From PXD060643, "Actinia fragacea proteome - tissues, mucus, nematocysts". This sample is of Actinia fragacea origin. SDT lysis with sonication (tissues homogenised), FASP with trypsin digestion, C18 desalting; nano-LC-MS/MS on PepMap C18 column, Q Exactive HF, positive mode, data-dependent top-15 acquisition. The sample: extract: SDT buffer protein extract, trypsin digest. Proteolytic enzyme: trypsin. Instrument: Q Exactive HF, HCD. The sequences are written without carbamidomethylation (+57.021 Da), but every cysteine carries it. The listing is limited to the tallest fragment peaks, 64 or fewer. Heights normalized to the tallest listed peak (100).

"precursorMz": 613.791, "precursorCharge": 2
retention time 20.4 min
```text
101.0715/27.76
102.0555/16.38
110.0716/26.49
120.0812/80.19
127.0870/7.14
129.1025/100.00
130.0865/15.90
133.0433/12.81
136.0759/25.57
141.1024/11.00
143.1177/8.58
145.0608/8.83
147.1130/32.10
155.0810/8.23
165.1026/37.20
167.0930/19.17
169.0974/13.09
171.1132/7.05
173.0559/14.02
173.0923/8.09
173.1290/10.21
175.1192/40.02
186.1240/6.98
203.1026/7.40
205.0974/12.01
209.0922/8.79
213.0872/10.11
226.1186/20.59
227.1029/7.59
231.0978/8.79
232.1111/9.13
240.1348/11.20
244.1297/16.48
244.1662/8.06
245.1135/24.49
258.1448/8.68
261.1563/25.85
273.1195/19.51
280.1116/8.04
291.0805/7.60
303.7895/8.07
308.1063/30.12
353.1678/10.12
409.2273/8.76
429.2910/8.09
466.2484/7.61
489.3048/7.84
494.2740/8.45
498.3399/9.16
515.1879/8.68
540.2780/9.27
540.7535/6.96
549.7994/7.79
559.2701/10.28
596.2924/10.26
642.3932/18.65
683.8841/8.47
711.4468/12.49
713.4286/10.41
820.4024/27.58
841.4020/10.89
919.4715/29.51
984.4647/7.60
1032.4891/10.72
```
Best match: FCVTDDKVDK
Chance of being right: 80%
Could also be: none found
Measured neutral mass: 1225.567 Da
Annotated peaks: {"y1-H2O": 129.1025, "Imm-F": 120.0812, "y1": 147.1130, "b2": 308.1063, "y8": 919.4715, "y7": 820.4024, "y2-NH3": 245.1135, "y2-H2O": 244.1297, "y1-NH3": 130.0865, "Imm-C(cam)": 133.0433, "a2": 280.1116, "y4": 489.3048}